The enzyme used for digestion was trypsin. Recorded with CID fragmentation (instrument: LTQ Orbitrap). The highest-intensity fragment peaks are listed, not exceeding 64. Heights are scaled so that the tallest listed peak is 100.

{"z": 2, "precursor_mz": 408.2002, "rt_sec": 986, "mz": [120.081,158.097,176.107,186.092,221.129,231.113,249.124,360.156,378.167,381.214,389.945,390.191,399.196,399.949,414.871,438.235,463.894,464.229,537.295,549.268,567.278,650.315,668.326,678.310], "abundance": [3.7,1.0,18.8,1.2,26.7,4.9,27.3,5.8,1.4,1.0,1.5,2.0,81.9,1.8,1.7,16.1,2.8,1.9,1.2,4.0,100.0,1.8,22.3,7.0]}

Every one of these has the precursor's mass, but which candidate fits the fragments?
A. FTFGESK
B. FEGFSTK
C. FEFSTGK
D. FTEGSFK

Which one? D, FTEGSFK. Matched b and y ions by option: 3 for A, 1 for B, 1 for C and 6 for D.

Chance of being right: 0.99
Matched peaks:
mz,ion
381.214,y3
438.235,y4
567.278,y5
668.326,y6
249.124,b2
378.167,b3
549.268,y5-H2O
650.315,y6-H2O
231.113,b2-H2O
360.156,b3-H2O
221.129,a2
399.196,prec-H2O(2+)
120.081,immonium F